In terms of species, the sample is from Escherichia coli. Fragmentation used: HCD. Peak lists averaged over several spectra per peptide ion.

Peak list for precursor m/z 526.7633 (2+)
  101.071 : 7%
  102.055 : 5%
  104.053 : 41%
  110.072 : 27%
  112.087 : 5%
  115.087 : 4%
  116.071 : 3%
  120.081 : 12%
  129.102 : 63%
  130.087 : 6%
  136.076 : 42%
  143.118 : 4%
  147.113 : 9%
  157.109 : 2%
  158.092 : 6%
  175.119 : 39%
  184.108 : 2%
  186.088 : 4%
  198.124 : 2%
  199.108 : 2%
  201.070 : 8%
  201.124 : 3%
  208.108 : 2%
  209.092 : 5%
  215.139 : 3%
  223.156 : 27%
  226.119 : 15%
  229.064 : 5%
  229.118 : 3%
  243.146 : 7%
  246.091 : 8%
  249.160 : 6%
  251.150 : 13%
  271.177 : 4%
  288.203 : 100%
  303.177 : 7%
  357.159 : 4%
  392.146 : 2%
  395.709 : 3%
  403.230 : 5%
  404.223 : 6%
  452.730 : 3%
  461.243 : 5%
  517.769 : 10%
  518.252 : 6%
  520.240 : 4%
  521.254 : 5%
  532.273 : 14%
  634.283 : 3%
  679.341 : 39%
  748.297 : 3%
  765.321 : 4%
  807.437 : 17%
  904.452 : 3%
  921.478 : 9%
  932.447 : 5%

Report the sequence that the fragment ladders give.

Converting the precursor at m/z 526.7633 (2+) to neutral mass gives 1051.512 Da.

y ladder (C-terminus first), start = water + proton (19.018):
y1 175.119: +156.101 = R
y2 288.203: +113.084 = L/I
y3 403.230: +115.027 = D
y4 532.273: +129.043 = E
y5 679.341: +147.068 = F
y6 807.437: +128.096 = K
y7 921.478: +114.041 = N
From the final y ion to the full peptide (MH+): 131.04 = M

From a start of one proton (1.007), the b ions read from the N-terminal end:
b2 246.091: +245.084 = a gap consistent with M + N
b4 521.254: +275.163 = a gap consistent with F + K
b6 765.321: +244.067 = a gap consistent with D + E
Going from the last b ion to the whole peptide (MH+ minus water): 269.19 = a gap consistent with L/I + R

Match: MNKFEDIR, calculated mass 1051.512 Da. These steps cannot tell L from I.

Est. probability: 99%
Peak labels:
mz,ion
175.119,y1
288.203,y2
403.230,y3
532.273,y4
679.341,y5
807.437,y6
404.223,y6++
921.478,y7
461.243,y7++
246.091,b2
521.254,b4
765.321,b6
157.109,y1-H2O
158.092,y1-NH3
271.177,y2-NH3
395.709,y6-NH3++
904.452,y7-NH3
452.730,y7-NH3++
229.064,b2-NH3
357.159,b3-NH3
748.297,b6-NH3
518.252,prec-NH3++
201.124,internal DI-CO
229.118,internal DI
243.146,internal NK
392.146,internal FED
520.240,internal KFED
102.055,Imm-E
104.053,Imm-M
112.087,Imm-R-NH3
120.081,Imm-F